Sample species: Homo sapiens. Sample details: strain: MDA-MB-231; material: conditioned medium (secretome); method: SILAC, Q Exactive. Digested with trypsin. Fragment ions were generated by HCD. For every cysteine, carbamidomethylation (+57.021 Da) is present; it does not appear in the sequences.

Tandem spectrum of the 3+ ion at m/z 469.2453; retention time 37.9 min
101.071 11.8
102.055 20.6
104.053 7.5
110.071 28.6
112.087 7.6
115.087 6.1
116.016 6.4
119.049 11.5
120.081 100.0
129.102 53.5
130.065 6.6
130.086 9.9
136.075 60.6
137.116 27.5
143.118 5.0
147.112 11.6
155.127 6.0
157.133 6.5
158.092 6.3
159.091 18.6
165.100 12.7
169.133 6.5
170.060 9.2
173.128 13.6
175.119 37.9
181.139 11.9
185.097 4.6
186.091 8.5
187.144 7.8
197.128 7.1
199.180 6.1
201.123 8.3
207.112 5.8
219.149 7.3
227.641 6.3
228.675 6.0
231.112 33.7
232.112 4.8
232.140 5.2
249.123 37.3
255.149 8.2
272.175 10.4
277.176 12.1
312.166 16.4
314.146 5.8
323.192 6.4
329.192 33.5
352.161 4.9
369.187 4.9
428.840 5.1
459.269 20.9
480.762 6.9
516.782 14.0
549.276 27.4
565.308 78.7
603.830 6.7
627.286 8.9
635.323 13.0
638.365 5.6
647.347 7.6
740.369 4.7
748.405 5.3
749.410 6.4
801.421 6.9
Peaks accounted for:
y(1): 175.119
y(2): 232.140
y(3): 329.192
y(3) 2+: 165.100
y(5): 549.276
y(8) 2+: 459.269
y(9) 2+: 516.782
y(10) 2+: 565.308
y(1)-NH3: 158.092
y(3)-NH3: 312.166
b(5)-H2O: 627.286
b(5)-H2O 2+: 314.146
b(6)-H2O: 740.369
a(1): 102.055
a(2): 249.123
internal PDR: 369.187
internal PDRLVG: 638.365
Imm-R-NH3: 112.087
Imm-F: 120.081
Imm-Y: 136.075
Best candidate: EFPDRLVGYPGR 99%
Mods: none | Formula: C64H96N18O18 | Intensity explained: 52% | Backbone bonds with an ion: 7 of 11 | Source protein: Exostosin-2 (EXT2, Q93063) | Residues: 558-569 | Stretches of unproven order: E1-F2, R5-V7, G8-Y9